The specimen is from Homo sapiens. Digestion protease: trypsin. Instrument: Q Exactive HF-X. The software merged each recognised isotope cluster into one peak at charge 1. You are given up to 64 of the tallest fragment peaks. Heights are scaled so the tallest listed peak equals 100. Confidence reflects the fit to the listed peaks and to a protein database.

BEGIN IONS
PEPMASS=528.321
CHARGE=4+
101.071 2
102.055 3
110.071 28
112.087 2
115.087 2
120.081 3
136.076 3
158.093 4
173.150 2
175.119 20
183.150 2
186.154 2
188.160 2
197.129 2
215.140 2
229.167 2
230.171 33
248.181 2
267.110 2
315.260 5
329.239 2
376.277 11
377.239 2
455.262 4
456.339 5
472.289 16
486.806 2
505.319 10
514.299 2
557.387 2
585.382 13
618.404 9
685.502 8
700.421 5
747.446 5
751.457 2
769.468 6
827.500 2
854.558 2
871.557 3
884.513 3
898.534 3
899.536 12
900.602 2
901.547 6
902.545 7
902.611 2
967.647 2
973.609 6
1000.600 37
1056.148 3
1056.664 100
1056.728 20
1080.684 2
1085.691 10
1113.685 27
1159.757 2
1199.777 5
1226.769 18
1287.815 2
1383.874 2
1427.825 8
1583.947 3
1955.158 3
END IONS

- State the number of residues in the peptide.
  Peptide length = 11 residues.

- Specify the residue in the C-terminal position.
  K (lysine).

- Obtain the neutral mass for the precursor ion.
  2109.255 Da, found by subtracting 1.00728 from the m/z and multiplying the difference by 4.

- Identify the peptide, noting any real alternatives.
  - (+229.16)-FHK(+229.16)EIIHELEK(+229.16) 0.99

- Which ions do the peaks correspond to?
  - imm E, 102.055
- imm H, 110.071
- imm F, 120.081
- whole tag, 230.171
- y1, 376.277
- b1, 377.239
- y2, 505.319
- b2, 514.299
- y3, 618.404
- y4, 747.446
- b3, 871.557
- y5, 884.513
- b4, 1000.600
- a5, 1085.691
- b5, 1113.685
- b6, 1226.769

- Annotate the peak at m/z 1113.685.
  The identity of the m/z 1113.685 peak is b5: the first 5 residues (FHKEI), charge 1+.

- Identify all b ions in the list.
  b1, b2, b3, b4, b5 and b6.

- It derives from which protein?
  BAR/IMD domain-containing adapter protein 2-like 1 (BAIAP2L1, Q9UHR4), residues 96 to 106.

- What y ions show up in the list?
  y1, y2, y3, y4 and y5.